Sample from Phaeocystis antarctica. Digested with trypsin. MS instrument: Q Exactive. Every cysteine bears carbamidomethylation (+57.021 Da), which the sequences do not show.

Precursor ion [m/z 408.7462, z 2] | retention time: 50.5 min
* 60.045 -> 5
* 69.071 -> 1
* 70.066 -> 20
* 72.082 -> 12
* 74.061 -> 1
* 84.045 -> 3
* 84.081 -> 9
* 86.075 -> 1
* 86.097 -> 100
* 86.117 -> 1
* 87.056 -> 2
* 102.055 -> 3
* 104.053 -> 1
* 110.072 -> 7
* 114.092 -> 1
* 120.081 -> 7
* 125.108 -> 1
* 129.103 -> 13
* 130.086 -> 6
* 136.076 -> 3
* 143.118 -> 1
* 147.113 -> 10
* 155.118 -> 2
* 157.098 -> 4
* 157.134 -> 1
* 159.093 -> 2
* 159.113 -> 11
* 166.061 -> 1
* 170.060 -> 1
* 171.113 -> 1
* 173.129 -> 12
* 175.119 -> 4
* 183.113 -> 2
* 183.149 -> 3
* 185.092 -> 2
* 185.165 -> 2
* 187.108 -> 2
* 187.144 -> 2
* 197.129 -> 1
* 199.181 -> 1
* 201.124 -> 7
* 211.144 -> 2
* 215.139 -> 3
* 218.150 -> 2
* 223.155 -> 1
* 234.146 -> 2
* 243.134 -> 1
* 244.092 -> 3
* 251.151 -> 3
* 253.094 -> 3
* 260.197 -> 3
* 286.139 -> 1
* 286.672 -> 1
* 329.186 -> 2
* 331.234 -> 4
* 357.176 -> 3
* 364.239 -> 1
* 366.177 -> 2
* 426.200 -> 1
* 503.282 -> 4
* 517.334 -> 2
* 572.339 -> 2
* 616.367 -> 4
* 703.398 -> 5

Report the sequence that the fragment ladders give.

The precursor, m/z 408.7462 with charge state 2+, has neutral mass 815.478 Da.

y series, reading in from the C-terminus, initial value water plus a proton (19.018):
y1 147.113: +128.095 = K
y2 260.197: +113.084 = L/I
y3 331.234: +71.037 = A
y5 503.282: +172.048 = perhaps D + G (order unknown)
y6 616.367: +113.085 = L/I
y7 703.398: +87.031 = S
Step from the final y ion to the whole peptide (MH+): 113.09 = L/I

Result: LSL[172.048 Da]ALK, incomplete where a mass is shown. Leu and Ile weigh the same, so both are written L.

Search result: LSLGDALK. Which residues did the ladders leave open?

Gap 172.048 -> GD (172.048)
Peptide mass: 815.475 Da (calculated).

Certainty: very strong
Interpreted peaks: 147.11 y1 +K; 260.20 y2 +L; 331.23 y3 +A; 503.28 y5 +GD; 616.37 y6 +L; 703.40 y7 +S; 201.12 b2 +LS; 129.10 y1-H2O; 130.09 y1-NH3; 183.11 b2-H2O; 173.13 a2; 143.12 int. LG-CO; 171.11 int. LG; 244.09 int. GDA; 286.14 int. LGD; 357.18 int. LGDA; 60.05 imm(S); 84.08 imm(K-NH3); 86.10 imm(L/I)